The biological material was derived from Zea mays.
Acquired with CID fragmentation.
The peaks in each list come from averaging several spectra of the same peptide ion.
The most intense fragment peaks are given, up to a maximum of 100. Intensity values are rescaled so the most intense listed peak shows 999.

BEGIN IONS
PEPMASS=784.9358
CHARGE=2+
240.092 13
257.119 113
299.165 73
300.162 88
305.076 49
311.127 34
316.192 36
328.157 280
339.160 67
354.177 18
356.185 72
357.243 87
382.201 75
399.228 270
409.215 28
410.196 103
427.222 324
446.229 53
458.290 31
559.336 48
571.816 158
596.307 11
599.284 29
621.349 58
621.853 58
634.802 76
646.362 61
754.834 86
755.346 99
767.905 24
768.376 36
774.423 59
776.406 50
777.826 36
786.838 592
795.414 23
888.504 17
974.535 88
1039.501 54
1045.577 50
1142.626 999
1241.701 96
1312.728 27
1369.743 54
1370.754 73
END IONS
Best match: AQGAVPASLQSTTPLK 0.99
Monoisotopic mass: 1567.8570 Da; Intensity explained: 70%; Bond coverage: 11 of 15; Order not shown by the fragments: A1-Q2, S8-L9, P14-K16
Interpreted peaks: b3-NH3 240.092 | b3 257.119 | a4 300.162 | b4-NH3 311.127 | b4 328.157 | internal-QGAV 356.185 | y3 357.243 | a5 399.228 | b5-H2O 409.215 | b5-NH3 410.196 | b5 427.222 | y4 458.290 | y5 559.336 | y11++ 571.816 | y12++ 621.349 | y12++ iso1 621.853 | y6 646.362 | y7 774.423 | p-NH3++ 776.406 | y9 974.535 | y10 1045.577 | y11 1142.626 | y12 1241.701 | y13 1312.728 | y14 1369.743 | y14 iso1 1370.754